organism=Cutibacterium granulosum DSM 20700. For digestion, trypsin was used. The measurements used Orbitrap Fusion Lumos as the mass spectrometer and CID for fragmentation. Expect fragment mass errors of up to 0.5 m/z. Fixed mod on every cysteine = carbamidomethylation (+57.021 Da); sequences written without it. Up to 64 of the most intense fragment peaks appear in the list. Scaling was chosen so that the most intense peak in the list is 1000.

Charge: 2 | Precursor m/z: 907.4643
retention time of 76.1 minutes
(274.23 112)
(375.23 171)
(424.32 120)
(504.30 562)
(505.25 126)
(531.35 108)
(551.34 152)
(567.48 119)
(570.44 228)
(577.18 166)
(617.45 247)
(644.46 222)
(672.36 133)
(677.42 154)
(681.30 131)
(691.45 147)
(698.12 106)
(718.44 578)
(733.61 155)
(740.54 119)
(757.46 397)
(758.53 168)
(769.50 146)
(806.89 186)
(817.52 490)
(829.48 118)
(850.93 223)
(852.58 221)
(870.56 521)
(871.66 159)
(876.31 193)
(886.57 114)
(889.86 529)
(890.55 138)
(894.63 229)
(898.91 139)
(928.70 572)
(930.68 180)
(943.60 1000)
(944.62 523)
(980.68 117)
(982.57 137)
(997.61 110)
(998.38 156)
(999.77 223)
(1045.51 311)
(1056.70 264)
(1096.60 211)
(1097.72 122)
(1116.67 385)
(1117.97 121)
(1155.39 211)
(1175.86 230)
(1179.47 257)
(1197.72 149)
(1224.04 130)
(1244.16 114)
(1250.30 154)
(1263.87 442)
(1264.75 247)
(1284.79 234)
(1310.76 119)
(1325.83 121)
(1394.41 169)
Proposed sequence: AYNAMFADLVTLESLR
Match probability: 99%
Modifications: none | Theoretical neutral mass: 1812.9080 Da | Intensity explained: 35% | From protein: DNA primase (dnaG, U1GNX8) | Position in protein: 675-690 | Species: Cutibacterium granulosum
What each peak is: y6 718.44 | y4 504.30 | y7 817.52 | y11 1263.87 | y10 1116.67 | y9 1045.51 | y11 iso1 1264.75 | y5 617.45 | b10 1096.60 | y8 930.68 | y3 375.23 | y13 2+ 733.61 | b5 551.34 | b11 1197.72 | b7 769.50 | b6-NH3 681.30 | y4 iso1 505.25 | b10 iso1 1097.72 | b12 1310.76 | b9 997.61 | y12 2+ 698.12